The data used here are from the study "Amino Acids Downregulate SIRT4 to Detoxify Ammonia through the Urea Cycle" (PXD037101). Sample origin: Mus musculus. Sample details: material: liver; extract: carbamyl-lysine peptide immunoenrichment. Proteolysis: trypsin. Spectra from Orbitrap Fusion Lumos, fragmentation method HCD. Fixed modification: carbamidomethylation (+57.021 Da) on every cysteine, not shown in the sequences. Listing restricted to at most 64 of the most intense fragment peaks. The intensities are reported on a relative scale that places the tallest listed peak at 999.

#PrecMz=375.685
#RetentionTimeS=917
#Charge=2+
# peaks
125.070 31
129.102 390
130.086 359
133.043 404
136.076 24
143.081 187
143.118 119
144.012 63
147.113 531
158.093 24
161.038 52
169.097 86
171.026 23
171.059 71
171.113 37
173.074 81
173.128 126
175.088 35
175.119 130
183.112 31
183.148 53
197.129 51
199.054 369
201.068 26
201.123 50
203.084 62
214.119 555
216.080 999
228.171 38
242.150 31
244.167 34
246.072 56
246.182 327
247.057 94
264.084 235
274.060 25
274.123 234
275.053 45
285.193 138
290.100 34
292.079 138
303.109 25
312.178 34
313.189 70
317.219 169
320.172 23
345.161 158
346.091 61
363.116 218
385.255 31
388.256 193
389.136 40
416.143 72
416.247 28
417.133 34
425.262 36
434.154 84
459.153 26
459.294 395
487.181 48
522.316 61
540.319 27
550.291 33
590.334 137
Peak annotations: y1-H2O = 129.102 | y1-NH3 = 130.086 | a1 = 133.043 | y1 = 147.113 | internal-AAA = 214.119 | y2-H2O = 228.171 | internal-AAV = 242.150 | y2 = 246.182 | a2 = 264.084 | internal-MAA = 274.123 | b2 = 292.079 | internal-AAAV = 313.189 | y3 = 317.219 | internal-MAAA = 345.161 | b3 = 363.116 | y4 = 388.256 | b4-H2O = 416.143 | b4 = 434.154 | y5 = 459.294 | b5-H2O = 487.181 | y6 = 590.334
Putative peptide: CMAAAVK
Est. probability: 0.99
Molecular formula: C30H55N9O9S2
Monoisotopic mass: 749.3564 Da
Share of listed intensity explained: 57%
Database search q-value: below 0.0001